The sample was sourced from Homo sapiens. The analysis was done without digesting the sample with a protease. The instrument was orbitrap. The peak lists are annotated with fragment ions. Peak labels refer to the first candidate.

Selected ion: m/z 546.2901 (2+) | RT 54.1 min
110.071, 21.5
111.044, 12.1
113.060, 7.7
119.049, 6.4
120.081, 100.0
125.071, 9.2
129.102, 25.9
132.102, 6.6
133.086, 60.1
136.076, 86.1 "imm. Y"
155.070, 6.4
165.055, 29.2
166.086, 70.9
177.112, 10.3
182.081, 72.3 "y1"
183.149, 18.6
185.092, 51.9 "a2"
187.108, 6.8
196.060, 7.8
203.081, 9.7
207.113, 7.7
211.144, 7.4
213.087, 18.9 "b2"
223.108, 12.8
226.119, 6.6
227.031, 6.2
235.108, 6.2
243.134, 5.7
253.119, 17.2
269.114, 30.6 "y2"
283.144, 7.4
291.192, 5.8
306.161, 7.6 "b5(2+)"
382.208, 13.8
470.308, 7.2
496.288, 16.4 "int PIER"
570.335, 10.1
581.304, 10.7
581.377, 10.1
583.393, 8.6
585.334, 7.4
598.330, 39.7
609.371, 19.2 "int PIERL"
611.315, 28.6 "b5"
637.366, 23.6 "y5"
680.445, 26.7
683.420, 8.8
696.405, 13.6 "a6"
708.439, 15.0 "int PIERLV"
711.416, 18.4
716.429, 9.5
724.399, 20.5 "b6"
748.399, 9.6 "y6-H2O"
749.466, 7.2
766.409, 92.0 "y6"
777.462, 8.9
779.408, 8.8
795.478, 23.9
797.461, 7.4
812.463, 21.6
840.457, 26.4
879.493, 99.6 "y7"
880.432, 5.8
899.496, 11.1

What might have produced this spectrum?
DPIERLVSY, confident, 99%